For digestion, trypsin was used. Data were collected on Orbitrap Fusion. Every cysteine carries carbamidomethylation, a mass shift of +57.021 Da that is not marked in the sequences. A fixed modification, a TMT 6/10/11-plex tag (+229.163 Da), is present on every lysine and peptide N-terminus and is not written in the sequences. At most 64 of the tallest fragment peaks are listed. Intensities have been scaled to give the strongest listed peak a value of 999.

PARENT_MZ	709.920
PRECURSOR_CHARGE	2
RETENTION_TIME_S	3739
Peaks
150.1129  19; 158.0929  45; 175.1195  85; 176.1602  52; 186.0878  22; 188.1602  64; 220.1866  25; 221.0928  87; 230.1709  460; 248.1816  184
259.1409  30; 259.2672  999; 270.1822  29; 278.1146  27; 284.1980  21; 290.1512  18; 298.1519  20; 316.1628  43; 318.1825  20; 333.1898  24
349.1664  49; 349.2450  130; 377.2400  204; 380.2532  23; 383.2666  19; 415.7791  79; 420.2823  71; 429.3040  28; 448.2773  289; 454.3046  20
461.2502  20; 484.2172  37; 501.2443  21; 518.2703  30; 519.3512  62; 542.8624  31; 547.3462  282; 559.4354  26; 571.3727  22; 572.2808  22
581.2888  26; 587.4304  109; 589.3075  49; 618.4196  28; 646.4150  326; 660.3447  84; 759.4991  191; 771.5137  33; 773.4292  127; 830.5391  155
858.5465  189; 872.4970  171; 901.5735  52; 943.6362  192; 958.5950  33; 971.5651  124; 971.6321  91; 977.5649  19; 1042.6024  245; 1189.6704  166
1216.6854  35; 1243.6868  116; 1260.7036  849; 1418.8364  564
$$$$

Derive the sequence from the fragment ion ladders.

Since the precursor at m/z 709.920 has charge 2+, its neutral mass is 1417.825 Da.

From the C-terminus, the y series, with water plus one proton (19.018) as its origin:
y1 175.1195: +156.1017 = R
y3 333.1898: +158.0703 = a mass that would fit A + S, or G + T
y4 461.2502: +128.0604 = Q
y5 518.2703: +57.0201 = G
y6 589.3075: +71.0372 = A
y7 660.3447: +71.0372 = A
y8 773.4292: +113.0845 = L/I
y9 872.4970: +99.0678 = V
y10 971.5651: +99.0681 = V
y11 1042.6024: +71.0373 = A
From the final y ion to the full peptide (MH+): 376.23 = F with the terminal +229.16

b ions: N-terminus first, starting mass one proton (1.007):
b1 377.2400: +376.2327 = F with the terminal +229.16
b2 448.2773: +71.0373 = A
b3 547.3462: +99.0689 = V
b4 646.4150: +99.0688 = V
b5 759.4991: +113.0841 = L/I
b6 830.5391: +71.0400 = A
b7 901.5735: +71.0344 = A
b8 958.5950: +57.0215 = G

What the steps support is FAVVLAAGQ{158.0703}R; they leave the rest open. Each L may be isoleucine.

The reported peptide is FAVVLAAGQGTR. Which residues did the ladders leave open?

GT accounts for the 158.0703 gap (calc. 158.069).
The peptide's calculated mass is 1417.824 Da.

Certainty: high
Annotated peaks: 158.0929 y1-NH3+, 175.1195 y1+, 230.1709 intact tag, 259.1409 y2-NH3+, 270.1822 AVV internal, 284.1980 VLA internal, 316.1628 y3-NH3+, 333.1898 y3+, 349.2450 a1+, 377.2400 b1+, 383.2666 AVVL internal, 420.2823 a2+, 448.2773 b2+, 461.2502 y4+, 501.2443 y5-NH3+, 518.2703 y5+, 519.3512 a3+, 547.3462 b3+, 572.2808 y6-NH3+, 589.3075 y6+, 618.4196 a4+, 646.4150 b4+, 660.3447 y7+, 759.4991 b5+, 773.4292 y8+, 830.5391 b6+, 872.4970 y9+, 901.5735 b7+, 958.5950 b8+, 971.5651 y10+, 1042.6024 y11+, 1418.8364 parent+